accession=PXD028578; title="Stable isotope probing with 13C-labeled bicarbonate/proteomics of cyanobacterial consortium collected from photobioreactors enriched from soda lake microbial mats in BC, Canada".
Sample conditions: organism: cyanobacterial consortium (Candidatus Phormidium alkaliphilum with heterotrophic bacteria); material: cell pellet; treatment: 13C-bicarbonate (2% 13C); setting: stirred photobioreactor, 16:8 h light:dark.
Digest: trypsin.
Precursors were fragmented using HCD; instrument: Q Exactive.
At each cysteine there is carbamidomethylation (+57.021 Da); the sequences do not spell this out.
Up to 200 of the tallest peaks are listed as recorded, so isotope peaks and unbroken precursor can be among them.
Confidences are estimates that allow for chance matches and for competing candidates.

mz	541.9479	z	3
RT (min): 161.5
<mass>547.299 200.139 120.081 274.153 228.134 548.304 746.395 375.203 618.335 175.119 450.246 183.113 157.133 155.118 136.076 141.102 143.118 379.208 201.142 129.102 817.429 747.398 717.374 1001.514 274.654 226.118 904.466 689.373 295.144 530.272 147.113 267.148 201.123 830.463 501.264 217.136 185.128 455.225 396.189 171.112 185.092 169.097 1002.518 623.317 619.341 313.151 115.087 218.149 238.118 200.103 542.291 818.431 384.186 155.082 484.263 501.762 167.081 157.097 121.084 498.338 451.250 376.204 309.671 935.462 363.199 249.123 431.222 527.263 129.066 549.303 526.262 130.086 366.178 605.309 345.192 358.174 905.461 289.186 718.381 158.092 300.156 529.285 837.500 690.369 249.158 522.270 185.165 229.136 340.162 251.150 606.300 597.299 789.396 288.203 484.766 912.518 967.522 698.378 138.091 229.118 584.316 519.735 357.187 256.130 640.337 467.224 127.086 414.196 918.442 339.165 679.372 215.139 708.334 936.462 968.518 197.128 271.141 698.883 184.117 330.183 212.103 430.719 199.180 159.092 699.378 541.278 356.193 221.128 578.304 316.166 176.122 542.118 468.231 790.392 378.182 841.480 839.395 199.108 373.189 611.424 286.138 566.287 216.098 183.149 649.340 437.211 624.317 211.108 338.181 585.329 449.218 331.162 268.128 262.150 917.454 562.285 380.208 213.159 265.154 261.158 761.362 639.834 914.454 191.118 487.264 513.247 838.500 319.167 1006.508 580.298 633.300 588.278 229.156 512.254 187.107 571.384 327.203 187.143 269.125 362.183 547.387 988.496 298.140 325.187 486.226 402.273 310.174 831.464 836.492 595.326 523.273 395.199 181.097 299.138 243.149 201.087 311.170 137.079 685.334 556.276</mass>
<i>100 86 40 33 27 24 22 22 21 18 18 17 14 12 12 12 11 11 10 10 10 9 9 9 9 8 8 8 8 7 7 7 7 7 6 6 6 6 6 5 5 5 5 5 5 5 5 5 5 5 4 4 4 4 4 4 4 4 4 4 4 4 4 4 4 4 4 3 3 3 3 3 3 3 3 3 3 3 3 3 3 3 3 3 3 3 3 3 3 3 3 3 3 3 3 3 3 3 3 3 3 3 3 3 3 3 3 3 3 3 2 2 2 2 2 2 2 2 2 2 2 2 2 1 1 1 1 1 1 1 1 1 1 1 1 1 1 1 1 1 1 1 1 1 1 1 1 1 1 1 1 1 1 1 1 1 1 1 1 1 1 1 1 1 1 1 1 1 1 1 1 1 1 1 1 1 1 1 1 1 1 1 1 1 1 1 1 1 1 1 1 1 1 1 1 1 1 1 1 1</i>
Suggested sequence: NLFFTPSAGAAPAGFR - very strong
Mods: none
Formula: C76H110N20O20
Monoisotopic mass: 1622.8205 Da
Matched intensity: 68%
Backbone bonds with an ion: 13 of 15
Precursor neutral mass: 1622.822 Da
Order not fixed by the main ion series: N1-L2, G14-F15
Peak assignments: immonium F at 120.081; immonium F 13C at 121.084; internal AG at 129.066; internal AP-28 at 141.102; internal PS-28 at 157.097; y(1)-17 at 158.092; internal PS-18 at 167.081; internal AP at 169.097; internal TP-28 at 171.112; y(1) at 175.119; y(1) 13C at 176.122; internal TP-18 at 181.097; internal PS at 185.092; internal TP at 199.108; internal AGA at 200.103; a(2) at 200.139; a(2) 13C at 201.142; b(2)-17 at 211.108; internal SAG at 216.098; internal FT-28 at 221.128; internal PAG at 226.118; b(2) at 228.134; b(2) 13C at 229.136; internal PSA-18 at 238.118; internal FT at 249.123; internal PSA at 256.130; internal LF at 261.158; internal FF-28 at 267.148; internal TPS-18 at 268.128; internal AGAA at 271.141; y(5)^2 at 274.153; y(5)^2 13C at 274.654; internal TPS at 286.138; internal FF at 295.144; y(6)^2 at 309.671; y(6)^2 13C at 310.174; internal AAPA at 311.170; internal PSAG at 313.151; y(7)^2 at 345.192; b(3)-17 at 358.174; y(3)-17 at 362.183; internal PAGF at 373.189; b(3) at 375.203; b(3) 13C at 376.204; internal FFT-18 at 378.182; y(3) at 379.208; y(3) 13C at 380.208; internal PSAGA at 384.186; internal FFT at 396.189; y(4) at 450.246; y(4) 13C at 451.250; internal PSAGAA at 455.225; y(11)^2 at 501.264; y(11)^2 13C at 501.762; b(4) at 522.270; b(4) 13C at 523.273; y(5)-17 at 530.272; y(5) at 547.299; y(5) 13C at 548.304; y(5) 13C2 at 549.303; a(5) at 595.326; b(5)-18 at 605.309; y(6) at 618.335; y(6) 13C at 619.341; b(5) at 623.317; b(5) 13C at 624.317; y(7) at 689.373; y(8) at 746.395; y(8) 13C at 747.398; b(7)-18 at 789.396; y(9) at 817.429; y(9) 13C at 818.431; y(10) at 904.466; b(9)-18 at 917.454; b(9)-17 at 918.442; b(9) at 935.462; b(9) 13C at 936.462; b(10)-18 at 988.496; y(11) at 1001.514; y(11) 13C at 1002.518; b(10) at 1006.508